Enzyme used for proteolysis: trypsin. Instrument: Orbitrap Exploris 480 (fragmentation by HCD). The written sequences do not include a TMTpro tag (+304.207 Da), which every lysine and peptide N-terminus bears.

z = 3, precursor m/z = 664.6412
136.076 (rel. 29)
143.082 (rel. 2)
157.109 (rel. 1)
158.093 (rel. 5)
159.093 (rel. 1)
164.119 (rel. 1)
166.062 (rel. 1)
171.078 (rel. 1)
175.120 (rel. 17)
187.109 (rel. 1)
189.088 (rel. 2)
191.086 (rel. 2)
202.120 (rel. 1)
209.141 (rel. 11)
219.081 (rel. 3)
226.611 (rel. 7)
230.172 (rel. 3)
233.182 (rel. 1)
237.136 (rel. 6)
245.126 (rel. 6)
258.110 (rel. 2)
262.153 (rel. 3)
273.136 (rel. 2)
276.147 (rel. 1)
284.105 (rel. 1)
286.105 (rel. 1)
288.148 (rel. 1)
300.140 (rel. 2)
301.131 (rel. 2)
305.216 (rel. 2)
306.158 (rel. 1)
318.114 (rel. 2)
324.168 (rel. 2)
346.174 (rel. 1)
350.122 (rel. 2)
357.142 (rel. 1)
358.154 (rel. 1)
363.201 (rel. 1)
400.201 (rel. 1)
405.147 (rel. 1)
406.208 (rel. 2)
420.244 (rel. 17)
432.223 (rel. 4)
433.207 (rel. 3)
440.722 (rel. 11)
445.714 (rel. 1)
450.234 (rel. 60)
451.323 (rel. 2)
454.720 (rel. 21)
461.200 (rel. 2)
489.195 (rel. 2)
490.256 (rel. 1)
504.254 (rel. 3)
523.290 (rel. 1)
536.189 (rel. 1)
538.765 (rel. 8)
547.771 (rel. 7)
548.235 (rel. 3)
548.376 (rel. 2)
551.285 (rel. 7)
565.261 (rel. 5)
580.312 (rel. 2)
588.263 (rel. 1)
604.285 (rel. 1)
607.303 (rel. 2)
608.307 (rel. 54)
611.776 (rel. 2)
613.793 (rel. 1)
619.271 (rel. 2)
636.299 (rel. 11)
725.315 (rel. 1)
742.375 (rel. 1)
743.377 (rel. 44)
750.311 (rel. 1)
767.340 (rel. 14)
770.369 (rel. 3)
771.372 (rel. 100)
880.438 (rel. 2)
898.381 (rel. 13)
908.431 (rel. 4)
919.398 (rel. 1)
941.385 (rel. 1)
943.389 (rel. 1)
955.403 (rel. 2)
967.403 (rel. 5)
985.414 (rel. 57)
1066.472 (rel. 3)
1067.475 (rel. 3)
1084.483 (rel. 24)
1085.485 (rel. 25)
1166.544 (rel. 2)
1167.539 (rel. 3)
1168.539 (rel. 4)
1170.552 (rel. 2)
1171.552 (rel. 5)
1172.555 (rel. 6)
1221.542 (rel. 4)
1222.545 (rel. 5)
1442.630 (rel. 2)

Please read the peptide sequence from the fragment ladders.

With m/z 664.6412 and charge 3+, the precursor has a neutral mass of 1990.902 Da.

y series | from C-terminus | start H2O + H+ (19.018):
y1 175.120: +156.102 = R
y2 262.153: +87.033 = S
y3 363.201: +101.048 = T
y4 450.234: +87.033 = S
y5 565.261: +115.027 = D
y6 636.299: +71.038 = A
y7 767.340: +131.041 = M
y8 898.381: +131.041 = M
y9 985.414: +87.033 = S
y10 1084.483: +99.069 = V
y11 1221.542: +137.059 = H
Gap from the last y ion to MH+: 770.37 = a gap that this step does not resolve

b series, read from the N-terminus, starting from a proton (1.007):
b1 420.244: +419.237 = D with the terminal +304.21
b2 551.285: +131.041 = M
b3 608.307: +57.022 = G
b4 771.372: +163.065 = Y
b5 908.431: +137.059 = H

Calculated mass 1990.887 Da; matched peptide DMGYHVSMMADSTSR.

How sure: 99%
Fragment annotation: {"136.076": "imm Y", "157.109": "y1-H2O", "158.093": "y1-NH3", "171.078": "internal ST-H2O", "175.120": "y1", "187.109": "internal VS", "189.088": "internal ST", "191.086": "internal SM-CO", "209.141": "internal HV-CO", "219.081": "internal SM", "237.136": "internal HV", "245.126": "y2-NH3", "262.153": "y2", "273.136": "internal YH-CO", "301.131": "internal YH", "305.216": "intact tag", "306.158": "internal HVS-H2O", "318.114": "internal MAD", "324.168": "internal HVS", "346.174": "y3-NH3", "350.122": "internal SMM", "358.154": "internal GYH", "363.201": "y3", "400.201": "internal YHV", "405.147": "internal MADS", "420.244": "b1", "432.223": "y4-H2O", "433.207": "y4-NH3", "445.714": "b5-H2O^2+", "450.234": "y4", "454.720": "b5^2+", "489.195": "internal MGYH", "504.254": "b6^2+", "523.290": "a2", "538.765": "b7-H2O^2+", "547.771": "b7^2+", "548.235": "y5-NH3", "551.285": "b2", "565.261": "y5", "580.312": "a3", "604.285": "b8-H2O^2+", "608.307": "b3", "619.271": "y6-NH3", "636.299": "y6", "743.377": "a4", "750.311": "y7-NH3", "767.340": "y7", "771.372": "b4", "880.438": "a5", "898.381": "y8", "908.431": "b5", "967.403": "y9-H2O", "985.414": "y9", "1066.472": "y10-H2O", "1067.475": "y10-H2O M+1", "1084.483": "y10", "1085.485": "y10 M+1", "1221.542": "y11", "1222.545": "y11 M+1"}